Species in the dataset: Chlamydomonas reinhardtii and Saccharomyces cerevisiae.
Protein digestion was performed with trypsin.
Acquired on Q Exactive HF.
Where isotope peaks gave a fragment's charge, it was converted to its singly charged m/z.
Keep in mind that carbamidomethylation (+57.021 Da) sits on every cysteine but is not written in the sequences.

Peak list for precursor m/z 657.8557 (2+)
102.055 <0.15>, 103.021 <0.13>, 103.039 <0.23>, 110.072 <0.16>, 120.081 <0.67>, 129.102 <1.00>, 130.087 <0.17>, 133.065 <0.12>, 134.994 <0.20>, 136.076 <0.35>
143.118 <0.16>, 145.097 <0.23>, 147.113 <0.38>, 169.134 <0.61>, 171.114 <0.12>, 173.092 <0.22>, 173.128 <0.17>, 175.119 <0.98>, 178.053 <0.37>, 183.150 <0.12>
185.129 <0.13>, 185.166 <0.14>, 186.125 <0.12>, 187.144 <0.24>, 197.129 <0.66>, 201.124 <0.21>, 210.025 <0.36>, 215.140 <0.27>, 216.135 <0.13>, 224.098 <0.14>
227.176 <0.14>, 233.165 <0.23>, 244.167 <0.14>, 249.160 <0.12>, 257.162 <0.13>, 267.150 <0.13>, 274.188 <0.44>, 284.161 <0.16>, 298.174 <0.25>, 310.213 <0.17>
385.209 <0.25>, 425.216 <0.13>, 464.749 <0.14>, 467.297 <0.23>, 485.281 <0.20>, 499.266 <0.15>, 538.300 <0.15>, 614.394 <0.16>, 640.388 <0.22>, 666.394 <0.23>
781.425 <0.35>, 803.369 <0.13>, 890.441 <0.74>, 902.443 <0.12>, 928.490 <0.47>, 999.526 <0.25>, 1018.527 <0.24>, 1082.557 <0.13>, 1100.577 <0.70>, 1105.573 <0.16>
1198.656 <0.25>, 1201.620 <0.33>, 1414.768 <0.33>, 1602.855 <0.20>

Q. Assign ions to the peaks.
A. 120.081 F immonium, 136.076 Y immonium, 175.119 y1, 187.144 a2, 197.129 b2-18, 215.140 b2, 298.174 b3-18, 425.216 y3, 464.749 y7^2, 538.300 y4, 666.394 y5, 781.425 y6, 928.490 y7, 999.526 y8, 1082.557 y9-18, 1100.577 y9, 1201.620 y10

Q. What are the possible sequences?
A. {"LTTAFDKISYR": "99%"}

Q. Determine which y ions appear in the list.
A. y1, y3, y4, y5, y6, y7, y8, y9 and y10.

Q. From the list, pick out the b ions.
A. b2.

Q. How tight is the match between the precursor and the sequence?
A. Calculation gives m/z 657.8563, hence an error of -0.8 ppm.